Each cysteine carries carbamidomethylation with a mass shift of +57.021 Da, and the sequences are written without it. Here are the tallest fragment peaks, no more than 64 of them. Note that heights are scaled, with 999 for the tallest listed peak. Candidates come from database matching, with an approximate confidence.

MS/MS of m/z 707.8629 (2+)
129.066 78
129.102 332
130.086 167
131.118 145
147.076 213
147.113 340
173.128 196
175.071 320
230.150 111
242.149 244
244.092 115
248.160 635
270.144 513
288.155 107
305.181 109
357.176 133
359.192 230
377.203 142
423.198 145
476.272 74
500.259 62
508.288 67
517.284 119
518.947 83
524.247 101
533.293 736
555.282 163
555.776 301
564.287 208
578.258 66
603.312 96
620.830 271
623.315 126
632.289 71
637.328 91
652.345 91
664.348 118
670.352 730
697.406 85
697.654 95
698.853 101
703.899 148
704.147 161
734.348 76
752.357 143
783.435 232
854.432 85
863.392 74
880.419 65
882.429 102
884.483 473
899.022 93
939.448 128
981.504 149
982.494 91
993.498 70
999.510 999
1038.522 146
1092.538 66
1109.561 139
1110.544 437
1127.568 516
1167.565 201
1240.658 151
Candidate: SSLQDTLHGVETK, probability 0.99
Modifications: none | Chemical formula: C59H99N17O23 | Cleavages seen: 12 of 12 | Protein: Cleavage and polyadenylation specificity factor subunit 6 (LOC113500207, A0A7E5W943) | Residues: 581-593 | Observed mass: 1413.711 Da
Matched peaks: y9+ at 999.510, y5+ at 533.293, y6+ at 670.352, y2+ at 248.160, y10+ at 1127.568, b3-H2O+ at 270.144, y8+ at 884.483, y10-NH3+ at 1110.544, y1+ at 147.113, y1-H2O+ at 129.102, b2+ at 175.071, y10-NH3++ at 555.776, y11++ at 620.830, internal LQ at 242.149, y7+ at 783.435, y3-H2O+ at 359.192, a2+ at 147.076, y10++ at 564.287, b11+ at 1167.565, y1-NH3+ at 130.086, y10-H2O++ at 555.282, y11+ at 1240.658, y9-H2O+ at 981.504, b10+ at 1038.522, internal HGVE at 423.198, y3+ at 377.203, y10-H2O+ at 1109.561, internal LQD at 357.176, b9+ at 939.448, y12++ at 664.348, internal QD at 244.092, y2-H2O+ at 230.150, b3+ at 288.155, b8+ at 882.429, p-H2O++ at 698.853, y6-H2O+ at 652.345, a8+ at 854.432, y4+ at 476.272, b6+ at 632.289, y9++ at 500.259

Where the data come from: Sample from Trichoplusia ni. The proteins underwent trypsin digestion. The spectra come from Orbitrap Exploris 480, and fragmentation was by HCD.